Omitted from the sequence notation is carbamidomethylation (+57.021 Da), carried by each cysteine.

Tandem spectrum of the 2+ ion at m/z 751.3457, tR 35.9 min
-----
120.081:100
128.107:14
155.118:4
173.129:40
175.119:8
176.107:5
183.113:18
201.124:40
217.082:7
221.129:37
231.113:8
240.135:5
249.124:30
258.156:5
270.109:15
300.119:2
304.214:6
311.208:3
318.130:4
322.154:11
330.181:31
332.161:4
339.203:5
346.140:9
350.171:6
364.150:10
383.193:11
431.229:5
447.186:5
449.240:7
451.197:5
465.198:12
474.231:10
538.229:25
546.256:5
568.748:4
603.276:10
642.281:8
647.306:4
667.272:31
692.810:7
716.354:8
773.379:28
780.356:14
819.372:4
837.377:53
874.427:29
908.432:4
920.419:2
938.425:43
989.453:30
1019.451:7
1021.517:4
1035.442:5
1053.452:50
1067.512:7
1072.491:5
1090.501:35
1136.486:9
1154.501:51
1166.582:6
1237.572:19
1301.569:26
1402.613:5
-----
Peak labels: 175.119 y1; 322.154 y2; 451.197 y3; 538.229 y4; 667.272 y5; 780.356 y6; 837.377 y7; 938.425 y8; 1053.452 y9; 1154.501 y10; 1301.569 y11; 1402.613 y12; 201.124 b2; 449.240 b4; 258.156 y2-CH4SO; 474.231 y4-CH4SO; 603.276 y5-CH4SO; 716.354 y6-CH4SO; 773.379 y7-CH4SO; 819.372 y7-H2O; 874.427 y8-CH4SO; 920.419 y8-H2O; 989.453 y9-CH4SO; 1035.442 y9-H2O; 1090.501 y10-CH4SO; 1136.486 y10-H2O; 568.748 y10-H2O 2+; 1237.572 y11-CH4SO; 642.281 y11-H2O 2+; 692.810 y12-H2O 2+; 183.113 b2-H2O; 330.181 b3-H2O; 431.229 b4-H2O; 546.256 b5-H2O; 647.306 b6-H2O; 173.129 a2; 217.082 int. TD; 221.129 int. TF-CO; 231.113 int. TF-H2O; 249.124 int. TF; 300.119 int. TDT-H2O; 318.130 int. TDT; 332.161 int. TFT-H2O; 346.140 int. FTD-H2O; 350.171 int. TFT; 364.150 int. FTD; 465.198 int. TFTD; 120.081 immonium F
Sequences that fit:
- VTFTDTGLESEM[+15.9949]R (0.99)
Modified residues: oxidation on M12; Formula: C62H100N16O25S; Monoisotopic mass: 1500.6766 Da; Cleavages seen: 12 of 12; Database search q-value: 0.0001; Precursor neutral mass: 1500.677 Da

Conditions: Taxonomy: Synechocystis sp. PCC 6803 substr. GT-I. Sample details: strain: PCC 6803 substrain GT-I; material: cells; medium: BG-11; setting: turbidostat photobioreactor, artificial day-night light regime, 7% CO2. The protein sample was treated with trypsin for digestion. Instrument: Q Exactive HF (fragmentation by HCD).